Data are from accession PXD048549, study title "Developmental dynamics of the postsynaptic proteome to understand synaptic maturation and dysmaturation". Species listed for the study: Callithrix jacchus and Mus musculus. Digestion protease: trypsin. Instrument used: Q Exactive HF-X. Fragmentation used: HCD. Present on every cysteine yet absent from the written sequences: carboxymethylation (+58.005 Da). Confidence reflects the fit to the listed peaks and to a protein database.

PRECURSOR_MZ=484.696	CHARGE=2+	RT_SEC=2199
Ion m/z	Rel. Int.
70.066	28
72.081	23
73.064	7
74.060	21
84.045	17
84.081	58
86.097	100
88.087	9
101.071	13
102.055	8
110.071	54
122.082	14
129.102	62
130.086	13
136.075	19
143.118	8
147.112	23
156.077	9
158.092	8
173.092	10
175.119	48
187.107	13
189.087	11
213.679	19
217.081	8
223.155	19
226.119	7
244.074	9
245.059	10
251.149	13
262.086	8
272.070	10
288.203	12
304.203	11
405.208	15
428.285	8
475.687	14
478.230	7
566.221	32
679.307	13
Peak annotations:
m/z 86.097: Imm-L/I
m/z 175.119: y1
m/z 566.221: y4
m/z 74.060: Imm-T
m/z 84.045: Imm-E-H2O
m/z 405.208: y3
m/z 475.687: parent-H2O(2+)
m/z 101.071: a1
m/z 679.307: y5
m/z 272.070: b2-H2O
m/z 102.055: Imm-E
m/z 158.092: y1-NH3
m/z 262.086: a2
Rank 1: QCICTER - confident
Molecular formula: C36H61N11O16S2
Calculated mass: 967.3739 Da
Matched intensity: 39%
Cleavages seen: 4 of 6
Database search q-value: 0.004
From protein: Oligodendrocyte-myelin glycoprotein (OMG, F6ZCG5)
Position in protein: 29-35
Taxon: Callithrix jacchus
Termini: one end was not made by the enzyme